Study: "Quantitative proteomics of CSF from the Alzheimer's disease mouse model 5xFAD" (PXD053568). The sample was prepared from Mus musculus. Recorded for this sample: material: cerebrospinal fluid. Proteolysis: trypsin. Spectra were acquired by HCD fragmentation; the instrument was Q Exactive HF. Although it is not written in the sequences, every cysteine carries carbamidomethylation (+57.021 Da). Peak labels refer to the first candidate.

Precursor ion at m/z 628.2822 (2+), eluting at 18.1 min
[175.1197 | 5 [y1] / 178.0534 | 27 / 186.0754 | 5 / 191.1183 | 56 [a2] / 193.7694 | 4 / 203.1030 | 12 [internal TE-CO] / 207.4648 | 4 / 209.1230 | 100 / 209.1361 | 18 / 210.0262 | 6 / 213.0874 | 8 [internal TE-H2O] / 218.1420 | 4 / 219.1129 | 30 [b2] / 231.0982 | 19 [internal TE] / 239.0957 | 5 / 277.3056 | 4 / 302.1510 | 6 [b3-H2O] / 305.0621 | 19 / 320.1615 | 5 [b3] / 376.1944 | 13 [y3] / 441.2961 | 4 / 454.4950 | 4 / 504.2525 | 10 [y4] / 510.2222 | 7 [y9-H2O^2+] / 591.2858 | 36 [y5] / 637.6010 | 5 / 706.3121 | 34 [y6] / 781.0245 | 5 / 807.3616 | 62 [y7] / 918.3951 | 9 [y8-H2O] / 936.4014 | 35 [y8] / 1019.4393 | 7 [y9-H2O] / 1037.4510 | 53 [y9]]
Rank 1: AFTETDSQSNR (very high)
Monoisotopic mass: 1254.5477 Da; Share of listed intensity explained: 65%; Bond coverage: 8 of 10; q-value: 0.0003; Organism: Mus musculus